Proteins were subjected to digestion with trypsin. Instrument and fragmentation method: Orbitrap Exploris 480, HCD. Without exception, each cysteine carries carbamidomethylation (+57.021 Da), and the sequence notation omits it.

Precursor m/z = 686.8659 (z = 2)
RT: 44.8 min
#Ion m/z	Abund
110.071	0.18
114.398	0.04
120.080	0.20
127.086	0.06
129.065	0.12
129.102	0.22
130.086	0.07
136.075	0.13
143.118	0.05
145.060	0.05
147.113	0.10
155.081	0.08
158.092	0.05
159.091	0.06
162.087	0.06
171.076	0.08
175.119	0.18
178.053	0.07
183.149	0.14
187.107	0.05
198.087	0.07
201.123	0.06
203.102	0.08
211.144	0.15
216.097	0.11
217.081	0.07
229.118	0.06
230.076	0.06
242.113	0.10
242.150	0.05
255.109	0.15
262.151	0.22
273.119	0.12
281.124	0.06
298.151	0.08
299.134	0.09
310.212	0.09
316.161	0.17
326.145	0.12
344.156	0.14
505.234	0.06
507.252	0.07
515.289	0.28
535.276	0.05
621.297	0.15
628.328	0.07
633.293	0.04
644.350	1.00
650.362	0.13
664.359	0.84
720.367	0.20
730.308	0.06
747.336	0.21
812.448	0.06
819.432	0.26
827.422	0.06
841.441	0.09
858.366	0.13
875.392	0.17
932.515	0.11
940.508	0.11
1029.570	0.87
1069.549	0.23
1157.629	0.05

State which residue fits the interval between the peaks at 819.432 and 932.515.
The interval measures 113.083 and matches leucine or isoleucine (L/I), residue mass 113.084.

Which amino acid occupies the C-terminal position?
Lysine, K.

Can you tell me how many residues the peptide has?
Peptide length = 14 residues.

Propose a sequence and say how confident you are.
GASGAPLVVNSSWK [99%]

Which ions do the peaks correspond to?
{"y1": 147.113, "y4": 507.252, "y5": 621.297, "y6": 720.367, "y7": 819.432, "y8": 932.515, "y9": 1029.570, "y9 2+": 515.289, "y11": 1157.629, "b2": 129.065, "b3": 216.097, "b4": 273.119, "b5": 344.156, "y1-H2O": 129.102, "y1-NH3": 130.086, "y2-NH3": 316.161, "b3-H2O": 198.087, "b4-H2O": 255.109, "b5-H2O": 326.145, "int PLV": 310.212, "imm(W)": 159.091}

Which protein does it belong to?
tripeptidyl-peptidase II (HID58_012409, A0ABQ8E0Z5, Brassica napus), residues 158 to 171; it is shared, with other genes numbering 3.

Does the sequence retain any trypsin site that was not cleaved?
No missed sites.

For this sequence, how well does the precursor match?
We calculate m/z 686.8646, so the error is +1.9 ppm.

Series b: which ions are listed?
b2, b3, b4 and b5.